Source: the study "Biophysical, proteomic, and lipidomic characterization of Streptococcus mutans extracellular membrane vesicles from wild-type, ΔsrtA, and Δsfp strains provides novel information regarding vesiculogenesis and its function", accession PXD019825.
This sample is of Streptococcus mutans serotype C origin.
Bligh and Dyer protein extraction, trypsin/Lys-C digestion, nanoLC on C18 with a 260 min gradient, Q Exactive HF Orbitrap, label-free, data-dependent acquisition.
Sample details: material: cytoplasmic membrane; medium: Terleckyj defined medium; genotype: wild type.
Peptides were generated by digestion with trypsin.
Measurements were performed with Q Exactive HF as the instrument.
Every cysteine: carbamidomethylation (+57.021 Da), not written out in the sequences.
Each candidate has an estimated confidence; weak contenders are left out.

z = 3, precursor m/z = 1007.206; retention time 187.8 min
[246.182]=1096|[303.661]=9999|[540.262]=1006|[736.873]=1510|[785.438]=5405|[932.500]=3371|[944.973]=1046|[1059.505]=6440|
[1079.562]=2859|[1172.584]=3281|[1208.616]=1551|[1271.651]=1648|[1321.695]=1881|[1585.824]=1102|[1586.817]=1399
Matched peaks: y2 (246.182) | PDIVD internal (540.262) | b13^2 (736.873) | y7 (785.438) | y8 (932.500) | b9 (1059.505) | y9 (1079.562) | b10 (1172.584) | y10 (1208.616) | b11 (1271.651) | y11 (1321.695) | b14 (1585.824) | b14 13C (1586.817)
Top hit: RFEPTELGEIVNSLIIEFFPDIVDVK [probable, 90%]
Elemental formula: C141H219N31O42
Monoisotopic mass: 3018.5954 Da
Matched intensity: 75%
Bond coverage: 11 of 25
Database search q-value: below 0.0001
Stretches of unproven order: R1-E9, N12-S13, P20-D24, V25-K26